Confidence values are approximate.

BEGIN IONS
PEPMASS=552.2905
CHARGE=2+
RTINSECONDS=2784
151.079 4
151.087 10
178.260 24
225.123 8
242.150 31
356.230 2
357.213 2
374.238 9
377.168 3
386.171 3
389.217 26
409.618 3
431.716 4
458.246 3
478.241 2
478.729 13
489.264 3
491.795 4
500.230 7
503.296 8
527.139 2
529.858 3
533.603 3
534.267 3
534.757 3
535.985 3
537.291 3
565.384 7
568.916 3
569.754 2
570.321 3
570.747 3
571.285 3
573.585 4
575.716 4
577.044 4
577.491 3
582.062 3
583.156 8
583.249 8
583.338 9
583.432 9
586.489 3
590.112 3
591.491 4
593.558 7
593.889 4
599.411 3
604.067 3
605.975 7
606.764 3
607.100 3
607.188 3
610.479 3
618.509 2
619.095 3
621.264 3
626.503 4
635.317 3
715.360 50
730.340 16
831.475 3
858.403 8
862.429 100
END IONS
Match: IQFPEDQKV - 0.99
Mass error: +0.5 ppm
Bond coverage: 5 of 8
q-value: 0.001
Protein's organism: Homo sapiens
Stretches of unproven order: I1-Q2, P4-E5, K8-V9
Fragment annotation:
mz,ion
225.12,b2-NH3
242.15,b2
356.23,y3-H2O
357.21,y3-NH3
374.24,y3
389.22,b3
431.72,y7++
489.26,y4
715.36,y6
730.34,b6
858.40,b7
862.43,y7

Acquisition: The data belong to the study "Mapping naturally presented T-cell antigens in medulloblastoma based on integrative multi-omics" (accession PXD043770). The sample material stems from Homo sapiens. Immunopeptidomics atlas of medulloblastoma: HLA class I and class II peptides were immunoprecipitated from tumors of patients and sequenced by LC-MS/MS to find tumor-associated antigens, compared against a benign immunopeptidome database and integrated with transcriptomic and epigenetic data. Each tumor gives HLA class I and, for some, class II eluates, often with repeated injections. Sample conditions: material: brain tumor tissue; clinical group: medulloblastoma; extract: HLA class I immunoprecipitation (W6/32). The peptides were analyzed without enzymatic digestion. Fragmentation by CID; spectra measured on Orbitrap Fusion Lumos.